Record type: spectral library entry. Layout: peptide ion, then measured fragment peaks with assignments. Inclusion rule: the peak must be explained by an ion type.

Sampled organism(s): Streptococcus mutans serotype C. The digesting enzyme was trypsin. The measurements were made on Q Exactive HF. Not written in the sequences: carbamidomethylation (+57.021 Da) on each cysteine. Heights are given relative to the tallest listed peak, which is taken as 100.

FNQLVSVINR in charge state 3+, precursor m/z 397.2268
84.045	27	imm(Q-NH3)
86.097	100	imm(L/I)
101.071	29	imm(Q)
120.081	60	imm(F)
158.092	4	y(1)-NH3+
159.113	22	internal-VS-CO
169.097	13	internal-VS-H2O
175.118	30	y(1)+
187.108	17	internal-VS
243.110	5	internal-NQ
262.118	13	b(2)+
272.136	17	y(2)-NH3+
289.161	18	y(2)+
384.234	13	y(3)-H2O+
390.175	32	b(3)+
402.244	56	y(3)+
501.312	18	y(4)+
503.259	5	b(4)+
588.346	52	y(5)+
Confidence: 0.99

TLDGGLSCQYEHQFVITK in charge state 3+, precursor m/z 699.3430
147.113	8	y(1)+
173.056	3	internal-DG
185.165	6	internal-VI-CO
187.144	100	a(2)+
201.125	3	internal-LS
213.160	3	internal-VI
215.139	13	b(2)+
230.078	12	internal-DGG
230.150	5	y(2)-H2O+
248.160	23	y(2)+
315.166	4	internal-GGLS
343.162	4	internal-LDGG
361.243	11	y(3)+
460.313	4	y(4)+
607.382	5	y(5)+
770.369	5	y(12)++
872.496	8	y(7)+
941.437	4	y(16)++
941.943	8	y(16)++ 13C
1001.543	5	y(8)+
1452.671	3	y(11)+
1539.704	5	y(12)+
Confidence: 0.99